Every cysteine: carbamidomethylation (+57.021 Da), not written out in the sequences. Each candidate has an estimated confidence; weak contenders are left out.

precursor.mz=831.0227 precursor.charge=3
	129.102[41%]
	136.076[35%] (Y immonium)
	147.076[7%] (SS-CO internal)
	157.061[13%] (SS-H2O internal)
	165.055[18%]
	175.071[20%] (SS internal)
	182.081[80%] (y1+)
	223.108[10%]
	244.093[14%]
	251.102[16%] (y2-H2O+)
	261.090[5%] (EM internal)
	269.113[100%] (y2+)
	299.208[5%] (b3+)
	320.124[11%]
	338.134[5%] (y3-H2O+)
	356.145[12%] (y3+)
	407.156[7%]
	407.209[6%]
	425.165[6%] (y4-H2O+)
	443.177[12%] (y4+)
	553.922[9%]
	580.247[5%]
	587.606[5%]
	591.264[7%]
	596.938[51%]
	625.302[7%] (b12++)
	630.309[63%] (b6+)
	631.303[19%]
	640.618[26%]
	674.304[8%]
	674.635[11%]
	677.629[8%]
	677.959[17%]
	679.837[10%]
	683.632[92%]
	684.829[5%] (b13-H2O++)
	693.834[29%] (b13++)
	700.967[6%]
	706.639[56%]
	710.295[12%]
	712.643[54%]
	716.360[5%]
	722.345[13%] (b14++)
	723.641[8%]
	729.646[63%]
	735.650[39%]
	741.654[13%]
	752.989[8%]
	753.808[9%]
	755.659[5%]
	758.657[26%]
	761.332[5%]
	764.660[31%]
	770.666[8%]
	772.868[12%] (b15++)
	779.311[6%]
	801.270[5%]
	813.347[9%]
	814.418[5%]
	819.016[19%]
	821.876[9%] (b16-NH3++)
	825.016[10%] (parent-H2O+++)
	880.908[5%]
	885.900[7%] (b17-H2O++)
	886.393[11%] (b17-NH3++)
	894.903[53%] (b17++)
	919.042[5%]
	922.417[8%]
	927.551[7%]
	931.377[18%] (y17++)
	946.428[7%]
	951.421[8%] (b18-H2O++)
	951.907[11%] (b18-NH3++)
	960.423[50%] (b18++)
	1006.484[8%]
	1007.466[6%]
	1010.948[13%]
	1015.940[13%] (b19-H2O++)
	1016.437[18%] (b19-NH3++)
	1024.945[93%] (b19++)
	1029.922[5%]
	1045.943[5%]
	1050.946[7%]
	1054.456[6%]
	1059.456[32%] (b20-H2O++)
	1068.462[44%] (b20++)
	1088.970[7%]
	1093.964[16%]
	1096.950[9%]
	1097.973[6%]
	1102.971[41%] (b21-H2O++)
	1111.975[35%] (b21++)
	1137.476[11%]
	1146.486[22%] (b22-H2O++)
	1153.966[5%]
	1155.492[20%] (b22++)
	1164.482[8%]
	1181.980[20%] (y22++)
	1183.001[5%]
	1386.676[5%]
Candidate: KGLSEDTRSTSSHGTDEMESSSY (0.99)
PTMs: none
Chemical formula: C98H155N29O45S
Monoisotopic mass: 2490.0453 Da
Mass error: +0.4 ppm
Bonds covered: 13 of 22
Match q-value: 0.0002
Species: Homo sapiens
Order not shown by the fragments: G2-L3, S4-D6, T7-S12, D16-E17

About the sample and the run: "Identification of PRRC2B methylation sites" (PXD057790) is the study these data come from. Sample species: Homo sapiens. Enzyme: chymotrypsin. The measurements used Q Exactive as the mass spectrometer and HCD for fragmentation.